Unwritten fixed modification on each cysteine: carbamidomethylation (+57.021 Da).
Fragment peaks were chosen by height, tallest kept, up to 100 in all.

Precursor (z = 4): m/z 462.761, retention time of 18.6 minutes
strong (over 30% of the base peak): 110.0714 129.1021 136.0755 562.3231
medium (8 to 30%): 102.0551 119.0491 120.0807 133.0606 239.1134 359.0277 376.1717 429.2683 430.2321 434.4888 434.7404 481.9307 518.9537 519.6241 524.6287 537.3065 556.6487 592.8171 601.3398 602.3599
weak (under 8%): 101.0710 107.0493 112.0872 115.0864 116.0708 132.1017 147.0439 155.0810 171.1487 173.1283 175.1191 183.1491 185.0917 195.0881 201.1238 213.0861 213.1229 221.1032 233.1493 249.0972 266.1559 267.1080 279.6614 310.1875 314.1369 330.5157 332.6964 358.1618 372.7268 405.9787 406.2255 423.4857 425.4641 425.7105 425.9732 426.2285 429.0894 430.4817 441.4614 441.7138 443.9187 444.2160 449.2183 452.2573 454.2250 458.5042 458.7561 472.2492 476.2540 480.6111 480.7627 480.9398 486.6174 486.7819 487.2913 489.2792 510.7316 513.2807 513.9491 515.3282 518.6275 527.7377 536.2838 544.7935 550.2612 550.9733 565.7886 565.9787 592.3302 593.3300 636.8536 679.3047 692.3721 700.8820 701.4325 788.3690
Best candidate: YKRQAQTDRVSLRNL
Conf.: 99%
Competing matches: none in contention
Modified residues: none | Monoisotopic mass: 1847.0126 Da | Cleavages seen: 12 of 14 | Neutral mass: 1847.015 Da | Order taken from the database: L12-N14
Fragment assignments: 101.0710 -> Q immonium, 112.0872 -> R-NH3 immonium, 132.1017 -> y1, 136.0755 -> Y immonium, 279.6614 -> b4-H2O 2+, 429.2683 -> y7 2+, 458.5042 -> prec-NH3 4+, 458.7561 -> prec-NH3 4+ M+1, 472.2492 -> internal TDRV, 486.7819 -> y8 2+, 515.3282 -> y4, 519.6241 -> y13 3+, 537.3065 -> y9 2+, 562.3231 -> y14 3+, 565.7886 -> b9-NH3 2+, 592.3302 -> y10-H2O 2+, 592.8171 -> y10-NH3 2+, 601.3398 -> y10 2+, 602.3599 -> y5, 636.8536 -> y11 2+, 692.3721 -> y12-NH3 2+, 700.8820 -> y12 2+, 701.4325 -> y6

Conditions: The sample was prepared from Homo sapiens. Sample conditions: strain: EBV-transformed B-lymphoblastoid cell line; material: cells; medium: RPMI with 10% fetal calf serum; extract: HLA-DQ bound peptides, anti-DQ affinity purification and acid elution; method: nano-LC C18, Q Exactive data-dependent acquisition, positive mode. Fragmentation was carried out by HCD.